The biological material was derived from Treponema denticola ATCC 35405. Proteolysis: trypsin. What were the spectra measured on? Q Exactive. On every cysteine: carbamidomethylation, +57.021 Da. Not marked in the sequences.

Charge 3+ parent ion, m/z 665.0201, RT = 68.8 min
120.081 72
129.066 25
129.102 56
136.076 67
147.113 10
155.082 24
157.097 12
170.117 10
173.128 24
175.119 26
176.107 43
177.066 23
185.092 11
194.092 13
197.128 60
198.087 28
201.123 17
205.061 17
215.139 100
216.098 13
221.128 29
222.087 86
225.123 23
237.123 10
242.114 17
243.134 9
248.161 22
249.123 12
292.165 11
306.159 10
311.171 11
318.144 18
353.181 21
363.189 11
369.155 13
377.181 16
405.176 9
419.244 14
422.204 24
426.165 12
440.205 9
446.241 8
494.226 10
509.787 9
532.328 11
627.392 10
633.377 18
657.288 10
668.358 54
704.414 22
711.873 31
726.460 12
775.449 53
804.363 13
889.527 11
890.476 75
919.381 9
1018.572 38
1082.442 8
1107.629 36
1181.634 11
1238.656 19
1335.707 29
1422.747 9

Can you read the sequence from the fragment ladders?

Given a precursor m/z of 665.0201 and a charge of 3+, the neutral mass equals 1992.038 Da.

y series, C-terminal end first, starting from the mass of water plus a proton (19.018):
y1 175.119: +156.101 = R
y2 306.159: +131.040 = M
y3 419.244: +113.085 = L/I
y4 532.328: +113.084 = L/I
y5 633.377: +101.049 = T
y6 704.414: +71.037 = A
y7 775.449: +71.035 = A
y8 890.476: +115.027 = D
y9 1018.572: +128.096 = K
y10 1181.634: +163.062 = Y
y11 1238.656: +57.022 = G
y12 1335.707: +97.051 = P
y13 1422.747: +87.040 = S
Remaining mass between the last y ion and MH+: 570.30 = an unread stretch

Partial sequence: <570.30>SPGYKDAATLLMR. L stands for leucine or isoleucine, which have the same mass.

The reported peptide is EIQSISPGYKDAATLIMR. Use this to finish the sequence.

570.30 Da is EIQSI, whose residues add up to 570.301.
Its calculated mass is 1992.035 Da, and the precursor gives 1992.038.

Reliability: 99%
Fragment matches: 175.119 (y1); 306.159 (y2); 419.244 (y3); 532.328 (y4); 633.377 (y5); 704.414 (y6); 775.449 (y7); 890.476 (y8); 1018.572 (y9); 509.787 (y9^2+); 1181.634 (y10); 1238.656 (y11); 1335.707 (y12); 668.358 (y12^2+); 1422.747 (y13); 711.873 (y13^2+); 243.134 (b2); 225.123 (b2-H2O); 353.181 (b3-H2O); 215.139 (a2); 155.082 (PG internal); 157.097 (SP-CO internal); 173.128 (SI-CO internal); 185.092 (SP internal); 198.087 (QS-H2O internal); 201.123 (SI internal); 216.098 (QS internal); 242.114 (SPG internal); 292.165 (YK internal); 318.144 (PGY internal); 405.176 (SPGY internal); 446.241 (PGYK internal); 136.076 (immonium Y)
Probably mixed in: FTYDFYMDTK, charge 2, m/z 665.79; its peaks: 147.113 (y1); 248.161 (y2); 249.123 (b2); 363.189 (y3); 494.226 (y4); 657.288 (y5); 804.363 (y6); 919.381 (y7)